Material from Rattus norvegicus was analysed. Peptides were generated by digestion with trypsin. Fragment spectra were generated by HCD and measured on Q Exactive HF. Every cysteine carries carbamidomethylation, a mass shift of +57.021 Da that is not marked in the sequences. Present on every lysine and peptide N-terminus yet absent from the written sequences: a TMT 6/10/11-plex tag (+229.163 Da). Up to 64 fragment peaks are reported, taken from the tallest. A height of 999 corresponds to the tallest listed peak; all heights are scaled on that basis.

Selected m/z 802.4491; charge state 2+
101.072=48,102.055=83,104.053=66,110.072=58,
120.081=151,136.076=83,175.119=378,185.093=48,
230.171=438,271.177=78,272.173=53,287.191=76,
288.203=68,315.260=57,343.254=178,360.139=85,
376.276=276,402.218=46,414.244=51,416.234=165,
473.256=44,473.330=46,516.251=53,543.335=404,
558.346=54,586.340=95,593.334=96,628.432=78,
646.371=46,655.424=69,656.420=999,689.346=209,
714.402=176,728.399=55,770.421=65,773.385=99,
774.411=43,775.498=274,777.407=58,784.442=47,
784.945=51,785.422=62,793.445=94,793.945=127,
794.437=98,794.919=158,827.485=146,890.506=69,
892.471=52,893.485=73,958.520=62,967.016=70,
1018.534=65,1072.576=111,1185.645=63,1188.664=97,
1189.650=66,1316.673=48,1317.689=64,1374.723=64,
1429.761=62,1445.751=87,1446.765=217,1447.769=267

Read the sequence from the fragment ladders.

A neutral mass of 1602.884 Da follows from the precursor at m/z 802.4491 with charge 2+.

y series, read from the C-terminus, starting from water plus a proton (19.018):
y1 175.119: +156.101 = R
y2 288.203: +113.084 = L/I
y(n) 646.371: +358.168 = a stretch that the mass alone does not identify
y(n) 777.407: +131.036 = M
y(n) 890.506: +113.099 = L/I
y(n) 1188.664: +298.158 = a stretch that the mass alone does not identify
y(n) 1317.689: +129.025 = E
What is left from the last y ion to MH+: 286.20 = G with the terminal +229.16

Stepping through the b ions from the N-terminus, beginning from a proton (1.007):
b1 287.191: +286.184 = G with the terminal +229.16
b2 416.234: +129.043 = E
b3 473.256: +57.022 = G
b4 586.340: +113.084 = L/I
b5 714.402: +128.062 = Q
b6 827.485: +113.083 = L/I
b7 958.520: +131.035 = M
b8 1072.576: +114.056 = N
b9 1185.645: +113.069 = L/I
b10 1316.673: +131.028 = M
b11 1429.761: +113.088 = L/I
Step from the last b ion to MH+ less water: 156.12 = R

Peptide: GEGLQLMNLMLR | calculated mass: 1602.879 Da. The steps do not tell L from I, so the letters chosen there are not shown by the ladders.

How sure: 99%
Marked peaks: y1 (175.119), y2 (288.203), y5 (646.371), y6 (777.407), y7 (890.506), y8 (1018.534), y10 (1188.664), y11 (1317.689), b1 (287.191), b2 (416.234), b3 (473.256), b4 (586.340), b5 (714.402), b6 (827.485), b7 (958.520), b8 (1072.576), b9 (1185.645), b10 (1316.673), b11 (1429.761), y2-NH3 (271.177), y3-NH3 (402.218), a4 (558.346), parent-H2O^2+ (793.445), parent-NH3^2+ (793.945), Imm-Q (101.072), Imm-E (102.055), Imm-M (104.053), intact tag (230.171)